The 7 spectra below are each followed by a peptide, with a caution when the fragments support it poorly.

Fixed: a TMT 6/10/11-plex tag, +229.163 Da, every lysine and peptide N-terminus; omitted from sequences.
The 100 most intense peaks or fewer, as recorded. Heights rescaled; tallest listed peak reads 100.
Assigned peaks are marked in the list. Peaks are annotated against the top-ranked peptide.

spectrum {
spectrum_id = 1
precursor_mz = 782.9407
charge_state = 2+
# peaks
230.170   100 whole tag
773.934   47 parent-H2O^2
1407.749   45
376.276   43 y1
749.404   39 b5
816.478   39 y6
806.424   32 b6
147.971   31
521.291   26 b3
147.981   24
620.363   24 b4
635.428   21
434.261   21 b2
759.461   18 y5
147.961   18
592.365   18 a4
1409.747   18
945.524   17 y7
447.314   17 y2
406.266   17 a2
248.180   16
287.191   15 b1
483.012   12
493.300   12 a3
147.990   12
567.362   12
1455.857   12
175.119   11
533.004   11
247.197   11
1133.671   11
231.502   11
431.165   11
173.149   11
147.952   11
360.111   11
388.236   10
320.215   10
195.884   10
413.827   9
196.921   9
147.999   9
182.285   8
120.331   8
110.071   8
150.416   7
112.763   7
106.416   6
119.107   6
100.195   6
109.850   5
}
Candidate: GFSVEGPSQAK - 99%
Intensity explained: 53%

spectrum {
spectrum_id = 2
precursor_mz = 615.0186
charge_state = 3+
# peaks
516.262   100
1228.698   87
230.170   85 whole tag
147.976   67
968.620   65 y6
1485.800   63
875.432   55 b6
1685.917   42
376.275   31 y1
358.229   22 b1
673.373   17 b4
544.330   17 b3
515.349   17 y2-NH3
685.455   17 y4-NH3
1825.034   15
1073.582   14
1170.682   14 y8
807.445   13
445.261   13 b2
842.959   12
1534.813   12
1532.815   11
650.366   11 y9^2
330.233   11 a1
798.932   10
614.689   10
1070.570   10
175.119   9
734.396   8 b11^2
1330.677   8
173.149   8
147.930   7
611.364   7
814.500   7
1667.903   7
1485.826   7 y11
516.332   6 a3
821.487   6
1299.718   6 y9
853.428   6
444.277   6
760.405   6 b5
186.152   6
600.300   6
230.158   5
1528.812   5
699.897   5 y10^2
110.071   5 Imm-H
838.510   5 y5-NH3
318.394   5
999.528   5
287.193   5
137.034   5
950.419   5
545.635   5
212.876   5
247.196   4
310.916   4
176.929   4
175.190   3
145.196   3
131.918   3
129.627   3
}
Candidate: QSVESDIH(+15.99)GLRK - 75%

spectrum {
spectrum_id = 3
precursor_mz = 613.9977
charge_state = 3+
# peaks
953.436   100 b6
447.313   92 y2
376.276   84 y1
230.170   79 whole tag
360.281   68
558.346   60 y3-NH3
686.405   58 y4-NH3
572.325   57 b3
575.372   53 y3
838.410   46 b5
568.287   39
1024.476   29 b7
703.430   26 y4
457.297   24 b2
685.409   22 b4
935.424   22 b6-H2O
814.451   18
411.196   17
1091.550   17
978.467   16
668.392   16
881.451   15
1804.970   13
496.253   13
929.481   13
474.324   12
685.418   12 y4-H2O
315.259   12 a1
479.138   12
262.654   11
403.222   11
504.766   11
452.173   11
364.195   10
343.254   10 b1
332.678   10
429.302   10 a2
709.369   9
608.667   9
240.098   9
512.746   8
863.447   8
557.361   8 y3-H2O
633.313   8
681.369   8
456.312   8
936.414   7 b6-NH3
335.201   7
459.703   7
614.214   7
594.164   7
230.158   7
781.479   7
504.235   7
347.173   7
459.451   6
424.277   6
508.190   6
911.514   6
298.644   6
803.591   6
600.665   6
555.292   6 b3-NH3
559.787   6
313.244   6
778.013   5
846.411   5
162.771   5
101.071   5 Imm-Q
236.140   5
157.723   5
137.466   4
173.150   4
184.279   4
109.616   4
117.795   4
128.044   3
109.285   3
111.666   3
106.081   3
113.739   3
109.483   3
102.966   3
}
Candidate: LNDLEDALQQAK, carrying an aluminium ion in place of three protons (+23.958 Da) at an undetermined site - 90%

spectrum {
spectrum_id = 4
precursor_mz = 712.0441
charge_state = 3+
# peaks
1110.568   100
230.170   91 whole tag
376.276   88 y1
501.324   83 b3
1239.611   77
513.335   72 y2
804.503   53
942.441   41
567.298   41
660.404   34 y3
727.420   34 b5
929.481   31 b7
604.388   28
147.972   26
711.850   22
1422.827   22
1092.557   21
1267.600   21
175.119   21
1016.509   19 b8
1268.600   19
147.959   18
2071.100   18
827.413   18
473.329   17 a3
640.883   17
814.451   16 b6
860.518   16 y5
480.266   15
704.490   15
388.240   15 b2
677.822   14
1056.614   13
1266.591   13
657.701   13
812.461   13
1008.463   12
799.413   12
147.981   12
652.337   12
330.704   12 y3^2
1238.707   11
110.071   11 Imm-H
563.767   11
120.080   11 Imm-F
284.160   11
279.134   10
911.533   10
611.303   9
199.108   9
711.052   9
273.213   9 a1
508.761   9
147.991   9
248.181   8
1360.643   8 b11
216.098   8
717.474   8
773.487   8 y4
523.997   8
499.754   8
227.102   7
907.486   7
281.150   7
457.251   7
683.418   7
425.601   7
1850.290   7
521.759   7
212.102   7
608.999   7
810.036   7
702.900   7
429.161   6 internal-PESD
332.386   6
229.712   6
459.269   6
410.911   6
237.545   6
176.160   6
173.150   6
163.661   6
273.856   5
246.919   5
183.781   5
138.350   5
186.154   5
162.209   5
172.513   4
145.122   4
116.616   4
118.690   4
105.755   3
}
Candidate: ASLPESDSQESIFHK at M+1 - 98%
Intensity explained: 36%

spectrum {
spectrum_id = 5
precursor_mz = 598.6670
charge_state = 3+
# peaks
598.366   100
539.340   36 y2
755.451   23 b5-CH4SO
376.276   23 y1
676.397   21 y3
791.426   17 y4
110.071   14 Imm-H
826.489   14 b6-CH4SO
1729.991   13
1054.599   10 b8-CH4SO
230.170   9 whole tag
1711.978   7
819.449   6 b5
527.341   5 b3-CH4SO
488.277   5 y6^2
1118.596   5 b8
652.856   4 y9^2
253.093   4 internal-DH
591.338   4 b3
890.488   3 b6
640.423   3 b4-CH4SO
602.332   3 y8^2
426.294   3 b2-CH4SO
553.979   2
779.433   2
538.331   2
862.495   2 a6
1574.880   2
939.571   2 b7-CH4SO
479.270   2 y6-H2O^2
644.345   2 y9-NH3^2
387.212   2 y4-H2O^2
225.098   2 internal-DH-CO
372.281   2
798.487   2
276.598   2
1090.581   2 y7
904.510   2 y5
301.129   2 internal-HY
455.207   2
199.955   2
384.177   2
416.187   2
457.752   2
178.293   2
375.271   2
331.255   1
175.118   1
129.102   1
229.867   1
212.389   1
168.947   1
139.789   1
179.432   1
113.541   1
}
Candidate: M(+15.99)LTLDALDHYK - 99%
Intensity explained: 59%

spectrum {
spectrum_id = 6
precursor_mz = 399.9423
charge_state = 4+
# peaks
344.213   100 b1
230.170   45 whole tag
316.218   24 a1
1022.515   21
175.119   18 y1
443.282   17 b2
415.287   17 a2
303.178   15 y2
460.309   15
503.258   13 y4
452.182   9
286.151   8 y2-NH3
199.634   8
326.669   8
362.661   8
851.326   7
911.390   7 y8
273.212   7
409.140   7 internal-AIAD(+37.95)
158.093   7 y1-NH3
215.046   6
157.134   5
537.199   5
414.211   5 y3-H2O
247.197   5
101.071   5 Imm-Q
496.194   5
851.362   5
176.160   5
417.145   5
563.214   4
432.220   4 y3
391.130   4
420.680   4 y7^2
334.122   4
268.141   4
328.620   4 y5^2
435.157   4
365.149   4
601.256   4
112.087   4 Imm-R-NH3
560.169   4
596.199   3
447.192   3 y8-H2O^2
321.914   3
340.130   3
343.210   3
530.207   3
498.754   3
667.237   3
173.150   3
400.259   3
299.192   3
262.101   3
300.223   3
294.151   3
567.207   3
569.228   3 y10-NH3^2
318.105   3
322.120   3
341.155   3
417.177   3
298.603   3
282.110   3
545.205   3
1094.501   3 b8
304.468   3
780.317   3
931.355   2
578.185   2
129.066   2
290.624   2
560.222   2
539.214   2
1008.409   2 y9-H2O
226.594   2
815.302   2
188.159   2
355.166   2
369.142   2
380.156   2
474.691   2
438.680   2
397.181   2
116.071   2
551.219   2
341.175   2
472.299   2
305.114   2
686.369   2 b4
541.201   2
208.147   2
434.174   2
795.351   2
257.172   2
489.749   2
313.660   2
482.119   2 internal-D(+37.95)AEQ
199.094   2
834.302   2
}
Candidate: NVQDAIADAEQR plus a calcium ion in place of two protons (+37.947 Da), site not determined - 90%

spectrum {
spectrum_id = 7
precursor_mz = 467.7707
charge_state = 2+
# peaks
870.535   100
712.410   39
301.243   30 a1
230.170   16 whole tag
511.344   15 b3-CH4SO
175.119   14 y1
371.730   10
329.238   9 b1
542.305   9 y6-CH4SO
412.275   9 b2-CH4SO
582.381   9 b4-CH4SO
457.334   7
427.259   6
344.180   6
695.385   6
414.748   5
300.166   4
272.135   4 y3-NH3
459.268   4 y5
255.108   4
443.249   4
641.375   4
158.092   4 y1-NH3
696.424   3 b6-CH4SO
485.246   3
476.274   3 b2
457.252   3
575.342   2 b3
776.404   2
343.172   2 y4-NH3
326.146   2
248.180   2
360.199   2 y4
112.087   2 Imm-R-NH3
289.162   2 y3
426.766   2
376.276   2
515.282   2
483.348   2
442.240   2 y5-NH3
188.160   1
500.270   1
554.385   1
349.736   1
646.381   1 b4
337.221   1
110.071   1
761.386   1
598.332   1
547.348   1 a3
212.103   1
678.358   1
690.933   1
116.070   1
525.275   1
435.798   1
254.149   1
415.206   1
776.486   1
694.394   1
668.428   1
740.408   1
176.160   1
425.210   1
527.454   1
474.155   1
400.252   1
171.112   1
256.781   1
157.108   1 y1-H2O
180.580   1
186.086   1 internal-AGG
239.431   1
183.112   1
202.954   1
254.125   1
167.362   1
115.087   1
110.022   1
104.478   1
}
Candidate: VM(+15.99)VAGGR - 99%
Intensity explained: 37%

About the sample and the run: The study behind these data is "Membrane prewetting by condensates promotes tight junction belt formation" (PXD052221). organism=Canis lupus familiaris. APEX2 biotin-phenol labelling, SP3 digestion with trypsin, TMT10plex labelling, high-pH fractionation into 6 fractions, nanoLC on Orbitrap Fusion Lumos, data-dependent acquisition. Peptides were produced with trypsin as the protease. Instrument: Orbitrap Fusion Lumos.